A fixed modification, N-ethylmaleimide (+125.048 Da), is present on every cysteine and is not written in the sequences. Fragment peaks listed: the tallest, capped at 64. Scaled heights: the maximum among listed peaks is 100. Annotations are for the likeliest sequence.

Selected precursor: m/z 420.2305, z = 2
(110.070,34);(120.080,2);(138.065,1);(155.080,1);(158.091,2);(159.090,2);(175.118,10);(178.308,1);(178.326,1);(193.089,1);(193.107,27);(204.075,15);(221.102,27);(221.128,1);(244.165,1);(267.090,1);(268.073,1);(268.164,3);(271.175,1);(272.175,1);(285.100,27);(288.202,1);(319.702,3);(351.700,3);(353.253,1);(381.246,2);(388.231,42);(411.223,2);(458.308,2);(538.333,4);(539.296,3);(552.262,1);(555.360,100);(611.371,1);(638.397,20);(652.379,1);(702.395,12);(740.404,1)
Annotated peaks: 110.070 [imm(H)], 155.080 [int. PG], 158.091 [y1-NH3+], 175.118 [y1+], 221.102 [b2-CH4SO+], 267.090 [b2-H2O+], 268.164 [int. PGL], 271.175 [y2-NH3+], 285.100 [b2+], 288.202 [y2+], 319.702 [y6-CH4SO++], 351.700 [y6++], 381.246 [int. PGLI], 388.231 [precursor-CH4SO++], 411.223 [precursor-H2O++], 458.308 [y4+], 538.333 [y5-NH3+], 552.262 [b5+], 555.360 [y5+], 638.397 [y6-CH4SO+], 702.395 [y6+]
Top hit: HM(+15.99)PGLIR
Conf.: confident
PTMs: oxidation on M2
Molecular formula: C36H62N12O9S
Theoretical neutral mass: 838.4483 Da
Mass error: -2.3 ppm
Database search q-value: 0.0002
Observed mass: 838.446 Da

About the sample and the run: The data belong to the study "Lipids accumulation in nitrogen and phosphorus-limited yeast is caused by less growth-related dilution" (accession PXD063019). Species in the dataset: Yarrowia lipolytica and Rhodotorula toruloides. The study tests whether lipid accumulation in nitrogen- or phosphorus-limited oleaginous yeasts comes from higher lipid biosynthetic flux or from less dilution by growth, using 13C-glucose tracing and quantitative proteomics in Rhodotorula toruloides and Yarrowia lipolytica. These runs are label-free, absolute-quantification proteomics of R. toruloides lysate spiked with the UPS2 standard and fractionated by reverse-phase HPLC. Conditions of this sample: strain: IFO0880; material: cells; method: label-free data-dependent acquisition, Orbitrap Fusion Lumos. Cleavage enzyme: trypsin. Fragmentation type: HCD.